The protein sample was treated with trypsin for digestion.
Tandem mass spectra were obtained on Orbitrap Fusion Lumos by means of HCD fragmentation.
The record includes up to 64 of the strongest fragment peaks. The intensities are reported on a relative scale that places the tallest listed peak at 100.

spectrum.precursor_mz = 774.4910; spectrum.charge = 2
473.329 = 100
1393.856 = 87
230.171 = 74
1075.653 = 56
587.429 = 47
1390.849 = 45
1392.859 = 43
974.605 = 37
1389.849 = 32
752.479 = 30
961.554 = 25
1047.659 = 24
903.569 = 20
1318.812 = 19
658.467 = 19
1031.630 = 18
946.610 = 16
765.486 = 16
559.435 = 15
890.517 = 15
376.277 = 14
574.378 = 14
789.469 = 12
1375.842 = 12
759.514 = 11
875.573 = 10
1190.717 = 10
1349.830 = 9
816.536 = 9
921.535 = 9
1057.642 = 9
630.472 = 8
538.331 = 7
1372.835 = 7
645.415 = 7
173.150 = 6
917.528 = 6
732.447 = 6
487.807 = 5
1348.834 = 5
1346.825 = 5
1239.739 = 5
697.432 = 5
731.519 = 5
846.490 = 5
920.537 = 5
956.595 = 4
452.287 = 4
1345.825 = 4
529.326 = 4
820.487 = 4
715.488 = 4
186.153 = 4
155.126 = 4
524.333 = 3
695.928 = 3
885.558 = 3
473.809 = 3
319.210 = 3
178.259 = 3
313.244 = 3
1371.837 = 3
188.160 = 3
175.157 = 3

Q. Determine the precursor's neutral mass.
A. That works out to 1546.967 Da: (m/z − 1.00728) × 2.

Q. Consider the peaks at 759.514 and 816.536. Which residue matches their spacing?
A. The difference is 57.022, which corresponds to glycine (G), residue mass 57.021.

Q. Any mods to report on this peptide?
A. Yes. Modification(s): a TMT 6/10/11-plex tag on the N-terminus, a TMT 6/10/11-plex tag on K1 and a TMT 6/10/11-plex tag on K9.

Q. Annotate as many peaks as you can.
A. y1 +K[+229.1629] = 376.277 | y2 +P = 473.329 | y3 +T = 574.378 | y4 +A = 645.415 | y5 +S = 732.447 | y6 +G = 789.469 | y7 +T = 890.517 | y8 +A = 961.554 | b1 +[+229.1629]-K[+229.1629] = 587.429 | b2 +A = 658.467 | b3 +T = 759.514 | b4 +G = 816.536 | b5 +S = 903.569 | b5++ = 452.287 | b6 +A = 974.605 | b6++ = 487.807 | b7 +T = 1075.653 | b7++ = 538.331 | b5-H2O = 885.558 | b6-H2O = 956.595 | b7-H2O = 1057.642 | b7-H2O++ = 529.326 | a1 = 559.435 | a2 = 630.472 | a3 = 731.519 | a5 = 875.573 | a6 = 946.610 | a7 = 1047.659 | prec-H2O++ = 765.486 | tag ion = 230.171

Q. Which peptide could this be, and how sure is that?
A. [+229.1629]-K[+229.1629]ATGSATPK[+229.1629], confident, 99%

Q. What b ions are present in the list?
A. b1, b2, b3, b4, b5, b6 and b7.